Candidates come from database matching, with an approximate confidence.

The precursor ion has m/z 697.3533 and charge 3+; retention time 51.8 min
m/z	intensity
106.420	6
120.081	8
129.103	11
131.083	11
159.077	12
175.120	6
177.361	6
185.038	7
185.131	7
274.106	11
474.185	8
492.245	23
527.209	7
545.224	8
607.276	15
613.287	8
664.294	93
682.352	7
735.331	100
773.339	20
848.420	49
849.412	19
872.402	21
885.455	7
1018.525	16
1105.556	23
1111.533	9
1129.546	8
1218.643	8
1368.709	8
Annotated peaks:
ion	m/z
y1 +R	175.12
y4 +ETS	492.25
y5 +D	607.28
y6 +G	664.29
y7 +A	735.33
y8 +L	848.42
y10 +GL	1018.53
y11 +S	1105.56
y12 +L	1218.64
b2 +SA	159.08
b3 +D	274.11
b5 +EA	474.19
b6 +A	545.22
b8 +LD	773.34
b9 +V	872.40
b12 +LSG	1129.55
b6-H2O	527.21
b12-H2O	1111.53
a2	131.08
AL internal	185.13
Top hit: SADEAALDVLSGLLAGDETSR
ID confidence: confident, 99%
Chemical formula: C86H144N24O36 | Theoretical neutral mass: 2089.0175 Da | Precursor mass error: +9.8 ppm | Cleavages seen: 15 of 20 | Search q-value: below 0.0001 | Source protein: Peptidase M16 (C3Y92_12385, A0A4P6HLB9) | Order not fixed by the main ion series: S1-A2, E4-A5, L7-D8, E18-S20

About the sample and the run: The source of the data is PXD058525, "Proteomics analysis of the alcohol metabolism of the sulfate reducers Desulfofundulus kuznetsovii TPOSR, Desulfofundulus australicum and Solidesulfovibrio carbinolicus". Mid-exponential cells pelleted, sonicated, reduced (DTT), urea-denatured, acrylamide-alkylated, protein aggregation capture on magnetic beads, on-bead trypsin digestion, C8 cleanup; label-free nLC-MS/MS on Orbitrap Exploris 480. Recorded for this sample: material: cells; genotype: wild type; treatment: electron donor: methanol; dose: 20 mM; medium: sulfate basal medium with cobalt and vitamin B12; time: mid-exponential phase. The protease used was trypsin. Spectra from Orbitrap Exploris 480, fragmentation method HCD.